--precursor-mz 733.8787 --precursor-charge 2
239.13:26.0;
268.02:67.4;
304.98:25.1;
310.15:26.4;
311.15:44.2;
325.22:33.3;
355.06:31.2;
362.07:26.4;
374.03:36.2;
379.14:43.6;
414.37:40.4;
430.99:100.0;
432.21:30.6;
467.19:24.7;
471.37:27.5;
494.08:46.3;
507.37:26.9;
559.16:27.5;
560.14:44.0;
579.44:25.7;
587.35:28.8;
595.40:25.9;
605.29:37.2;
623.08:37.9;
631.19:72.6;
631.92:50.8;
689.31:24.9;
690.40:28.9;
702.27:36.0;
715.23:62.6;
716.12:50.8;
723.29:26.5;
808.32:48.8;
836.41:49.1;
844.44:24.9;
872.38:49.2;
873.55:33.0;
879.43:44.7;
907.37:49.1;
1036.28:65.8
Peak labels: y3 +QQR at 430.99 | y4 +E at 560.14 | y5 +A at 631.19 | y7 +QL at 872.38 | b2 +[Gln->pyro-Glu]-QR at 268.02 | b4 +QA at 467.19 | b6 +QQ at 723.29 | b6^2+ at 362.07 | b7 +L at 836.41 | b8 +A at 907.37 | b9 +E at 1036.28 | y7 M+1 at 873.55
Top hit: [Gln->pyro-Glu]-QRQAQQLAEQQR (confident, 99%)
PTMs: cyclisation to pyroglutamate on the N-terminus
Formula: C59H99N23O21
Calculated mass: 1465.7386 Da
Error: +2.9 ppm
Bonds covered: 7 of 11
Protein: Cell division protein FtsN (ftsN, P29131)
Protein's organism: Escherichia coli
Measured neutral mass: 1465.743 Da

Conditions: organism=Escherichia coli. The study compares the proteome of Escherichia coli in exponential growth in LB with cells that were suddenly shifted to carbon-free M9 salts for 4 hours. Each condition has two biological replicates, analysed label-free. Experimental condition: material: cells. Digestion: trypsin. MS instrument: LTQ Orbitrap Elite | fragmentation: CID. The fragment scans are low resolution (about ±0.5 m/z).